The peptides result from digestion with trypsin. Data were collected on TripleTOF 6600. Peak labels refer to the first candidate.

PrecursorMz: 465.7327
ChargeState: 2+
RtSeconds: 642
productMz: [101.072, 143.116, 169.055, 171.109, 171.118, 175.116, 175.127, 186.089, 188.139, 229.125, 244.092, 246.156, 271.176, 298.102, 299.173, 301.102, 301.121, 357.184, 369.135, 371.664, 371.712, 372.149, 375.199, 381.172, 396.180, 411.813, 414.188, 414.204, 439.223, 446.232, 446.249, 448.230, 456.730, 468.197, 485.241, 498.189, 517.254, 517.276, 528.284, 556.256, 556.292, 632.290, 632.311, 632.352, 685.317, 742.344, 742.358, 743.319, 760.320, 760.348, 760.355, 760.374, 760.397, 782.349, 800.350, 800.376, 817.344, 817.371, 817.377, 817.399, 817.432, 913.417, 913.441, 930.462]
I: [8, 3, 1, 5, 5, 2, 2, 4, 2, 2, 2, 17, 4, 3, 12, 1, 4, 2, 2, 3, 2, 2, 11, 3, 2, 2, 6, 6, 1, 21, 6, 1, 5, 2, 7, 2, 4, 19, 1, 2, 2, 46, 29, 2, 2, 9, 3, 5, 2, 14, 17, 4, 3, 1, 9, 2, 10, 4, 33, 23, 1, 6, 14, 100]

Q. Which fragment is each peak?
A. imm. Q 101.072, a2 143.116, y1 175.116, GQ internal 186.089, y2-NH3 229.125, QD internal 244.092, y2 246.156, a3 271.176, b3 299.173, y3-H2O 357.184, GQDA internal 372.149, y3 375.199, b4-H2O 396.180, b4 414.204, y4 446.232, precursor-H2O++ 456.730, b5 485.241, y5 517.276, y6 632.290, b7 685.317, y7-H2O 742.344, y7-NH3 743.319, y7 760.355, y8-NH3 800.350, y8 817.377, precursor 930.462

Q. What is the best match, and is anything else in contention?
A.
#1 LGQDAAEAR, probability 99%

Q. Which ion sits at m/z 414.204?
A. For m/z 414.204, the assignment is b4: the first 4 residues (LGQD), charge 1+.

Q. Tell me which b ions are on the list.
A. b3, b4, b5 and b7.